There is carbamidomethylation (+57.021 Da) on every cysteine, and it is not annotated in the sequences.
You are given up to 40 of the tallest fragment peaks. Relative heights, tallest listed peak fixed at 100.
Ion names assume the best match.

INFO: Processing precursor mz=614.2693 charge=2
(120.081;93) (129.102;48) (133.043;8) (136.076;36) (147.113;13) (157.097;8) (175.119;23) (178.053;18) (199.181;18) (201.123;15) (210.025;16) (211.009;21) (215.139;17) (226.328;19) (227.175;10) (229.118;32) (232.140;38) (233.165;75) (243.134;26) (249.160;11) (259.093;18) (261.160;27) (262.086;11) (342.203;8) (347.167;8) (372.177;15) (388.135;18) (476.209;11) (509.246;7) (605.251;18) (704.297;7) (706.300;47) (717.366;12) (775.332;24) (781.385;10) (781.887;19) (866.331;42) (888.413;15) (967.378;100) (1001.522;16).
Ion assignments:
| m/z | ion |
|---|---|
| 120.081 | imm F |
| 133.043 | imm C(cam) |
| 175.119 | y1 |
| 215.139 | internal LT |
| 232.140 | y2 |
| 233.165 | a2 |
| 259.093 | internal EE |
| 261.160 | b2 |
| 262.086 | internal TC |
| 347.167 | y3 |
| 476.209 | y4 |
| 605.251 | y5 |
| 706.300 | y6 |
| 866.331 | y7 |
| 967.378 | y8 |
Plausible peptides:
#1 FLTCTEEDGR (prob. 99%)
Modified residues: only the fixed ones
Elemental formula: C50H78N14O20S
Calculated mass: 1226.5238 Da
Precursor mass error: +0.2 ppm
Backbone bonds with an ion: 8 of 9
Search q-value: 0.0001

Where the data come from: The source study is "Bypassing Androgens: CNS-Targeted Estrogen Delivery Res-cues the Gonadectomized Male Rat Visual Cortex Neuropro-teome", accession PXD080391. The sample was obtained from Rattus norvegicus. The study asks how androgen deprivation by orchiectomy changes the visual cortex proteome of male Brown Norway rats. It also tests whether brain-targeted estradiol delivery from DHED prodrug eye drops reverses these changes. The discovery comparison is intact (naive) versus orchiectomized rats, n=5 each; a second set compares orchiectomized rats given DHED or vehicle eye drops for 21 days. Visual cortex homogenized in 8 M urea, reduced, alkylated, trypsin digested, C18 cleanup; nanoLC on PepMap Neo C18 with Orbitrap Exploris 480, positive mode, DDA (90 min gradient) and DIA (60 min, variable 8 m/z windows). Sample details: strain: Brown Norway; material: visual cortex. Digestion protease: trypsin. Instrument used: Orbitrap Exploris 480.